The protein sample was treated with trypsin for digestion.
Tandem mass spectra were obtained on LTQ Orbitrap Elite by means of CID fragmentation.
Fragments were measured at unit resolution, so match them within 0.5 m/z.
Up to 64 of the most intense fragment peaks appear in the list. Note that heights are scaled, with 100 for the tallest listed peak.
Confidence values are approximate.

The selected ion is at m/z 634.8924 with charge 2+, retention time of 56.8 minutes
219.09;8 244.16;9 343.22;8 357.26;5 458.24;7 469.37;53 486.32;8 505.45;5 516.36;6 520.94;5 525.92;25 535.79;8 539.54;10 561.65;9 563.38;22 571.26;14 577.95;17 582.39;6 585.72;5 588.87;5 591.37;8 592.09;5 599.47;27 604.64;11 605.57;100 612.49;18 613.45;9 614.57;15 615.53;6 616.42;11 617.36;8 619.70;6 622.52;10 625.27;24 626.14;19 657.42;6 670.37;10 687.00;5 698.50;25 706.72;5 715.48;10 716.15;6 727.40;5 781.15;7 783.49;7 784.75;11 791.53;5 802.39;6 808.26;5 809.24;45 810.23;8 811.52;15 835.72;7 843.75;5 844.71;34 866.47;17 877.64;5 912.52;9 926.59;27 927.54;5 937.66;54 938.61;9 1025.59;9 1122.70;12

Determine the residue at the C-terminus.
Lysine (K).

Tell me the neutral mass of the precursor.
Mass (neutral) 1267.770 Da, computed as (m/z − 1.00728) × 2.

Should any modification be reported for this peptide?
No.

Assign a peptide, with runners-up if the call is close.
FALPLDRIPVK (99%)

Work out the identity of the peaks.
219.09 = b2; 343.22 = y3; 469.37 = y8²⁺; 525.92 = y9²⁺; 561.65 = y10²⁺; 612.49 = y5; 613.45 = y5 M+1; 657.42 = b6; 727.40 = y6; 926.59 = b8; 927.54 = b8 M+1; 937.66 = y8; 938.61 = y8 M+1; 1122.70 = b10